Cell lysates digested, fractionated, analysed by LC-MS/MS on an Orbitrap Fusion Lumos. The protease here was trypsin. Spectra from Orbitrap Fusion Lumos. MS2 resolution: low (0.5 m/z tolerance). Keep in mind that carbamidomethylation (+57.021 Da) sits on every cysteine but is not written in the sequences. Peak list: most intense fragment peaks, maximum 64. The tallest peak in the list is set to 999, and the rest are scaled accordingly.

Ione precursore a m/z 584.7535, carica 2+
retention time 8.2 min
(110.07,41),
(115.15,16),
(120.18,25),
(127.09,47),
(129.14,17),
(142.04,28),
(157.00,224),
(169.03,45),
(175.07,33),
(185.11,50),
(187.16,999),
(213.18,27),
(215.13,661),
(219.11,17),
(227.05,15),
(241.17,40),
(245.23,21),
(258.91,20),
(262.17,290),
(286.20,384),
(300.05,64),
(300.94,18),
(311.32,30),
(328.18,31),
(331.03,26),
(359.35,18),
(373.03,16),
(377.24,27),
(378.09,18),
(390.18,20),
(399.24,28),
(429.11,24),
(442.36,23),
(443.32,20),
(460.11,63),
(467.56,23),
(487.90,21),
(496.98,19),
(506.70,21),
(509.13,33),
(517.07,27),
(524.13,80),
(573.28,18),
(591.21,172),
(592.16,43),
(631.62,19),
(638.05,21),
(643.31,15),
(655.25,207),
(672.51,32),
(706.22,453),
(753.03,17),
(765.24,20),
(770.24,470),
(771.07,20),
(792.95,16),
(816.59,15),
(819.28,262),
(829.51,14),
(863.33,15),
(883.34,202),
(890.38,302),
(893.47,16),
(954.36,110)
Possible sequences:
1. DVAIDMM(ox)DSR [75%]
2. DVAIDM(ox)MDSR [25%]
The peaks do not settle the modification site.
Neutral mass: 1167.492 Da
Assigned peaks (top candidate):
175.07,y1
262.17,y2
377.24,y3
524.13,y4
655.25,y5
328.18,y5^2
770.24,y6
883.34,y7
442.36,y7^2
954.36,y8
215.13,b2
286.20,b3
399.24,b4
157.00,y1-H2O
187.16,a2
771.07,y6 M+1